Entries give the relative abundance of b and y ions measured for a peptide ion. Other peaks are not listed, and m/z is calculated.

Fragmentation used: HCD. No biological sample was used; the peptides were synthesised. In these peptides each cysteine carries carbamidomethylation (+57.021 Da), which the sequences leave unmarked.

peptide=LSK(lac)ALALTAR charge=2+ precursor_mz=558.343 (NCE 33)
175.119 [133] y1
201.123 [77] b2
246.156 [34] y2
347.204 [115] y3
385.245 [58] b7 2+
401.239 [73] b3
458.285 [81] y8 2+
460.288 [159] y4
472.277 [77] b4
501.801 [40] y9 2+
531.325 [454] y5
644.409 [611] y6
656.398 [6] b6
715.446 [999] y7
915.562 [301] y8
1002.594 [214] y9

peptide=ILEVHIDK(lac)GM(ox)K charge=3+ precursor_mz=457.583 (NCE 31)
147.113 [324] y1
227.175 [419] b2
294.148 [93] y2
351.170 [114] y3
353.218 [8] b6 2+
356.218 [20] b3
458.731 [999] y7 2+
508.266 [556] y8 2+
539.301 [57] b9 2+
551.286 [285] y4
572.787 [456] y9 2+
592.345 [78] b5
629.329 [975] y10 2+
666.313 [308] y5
779.397 [363] y6
916.456 [178] y7
1015.524 [93] y8

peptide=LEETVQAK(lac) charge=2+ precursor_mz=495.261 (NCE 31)
219.134 [999] y1
243.134 [464] b2
259.153 [3] y4 2+
290.171 [805] y2
309.676 [1] y5 2+
372.177 [143] b3
418.230 [141] y3
473.224 [126] b4
517.298 [31] y4
572.293 [79] b5
618.346 [8] y5
700.351 [65] b6
747.388 [10] y6
771.388 [47] b7
876.431 [2] y7

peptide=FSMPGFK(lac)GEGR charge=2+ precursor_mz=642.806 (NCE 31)
175.119 [159] y1
232.140 [112] y2
235.108 [201] b2
309.664 [8] y5 2+
361.183 [8] y3
366.148 [34] b3
383.198 [39] y6 2+
418.204 [150] y4
460.235 [999] y8 2+
520.222 [7] b5
525.755 [75] y9 2+
569.271 [12] y10 2+
618.321 [112] y5
765.389 [75] y6
822.410 [189] y7
919.463 [713] y8
924.428 [2] b8
1050.504 [52] y9
1137.536 [40] y10

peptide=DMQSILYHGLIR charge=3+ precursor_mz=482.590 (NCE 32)
175.119 [552] y1
247.075 [263] b2
288.203 [309] y2
298.187 [570] y5 2+
375.133 [148] b3
379.719 [663] y6 2+
401.287 [58] y3
436.261 [618] y7 2+
458.309 [986] y4
462.165 [49] b4
492.803 [215] y8 2+
536.319 [442] y9 2+
595.367 [977] y5
600.348 [203] y10 2+
665.869 [158] y11 2+
688.333 [22] b6
758.431 [999] y6
871.515 [612] y7
984.599 [77] y8
1071.631 [10] y9

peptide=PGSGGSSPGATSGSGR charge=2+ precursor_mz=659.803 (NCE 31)
155.081 [169] b2
175.119 [211] y1
232.140 [26] y2
242.114 [122] b3
299.135 [81] b4
319.172 [13] y3
356.156 [87] b5
376.194 [46] y4
395.196 [69] y9 2+
438.712 [113] y10 2+
443.188 [78] b6
463.226 [99] y5
530.221 [132] b7
564.274 [153] y6
611.276 [47] y15 2+
635.311 [9] y7
692.332 [115] y8
789.385 [999] y9
876.417 [258] y10
963.449 [126] y11
1020.470 [135] y12
1077.492 [71] y13
1087.465 [21] b14
1164.524 [102] y14
1221.545 [165] y15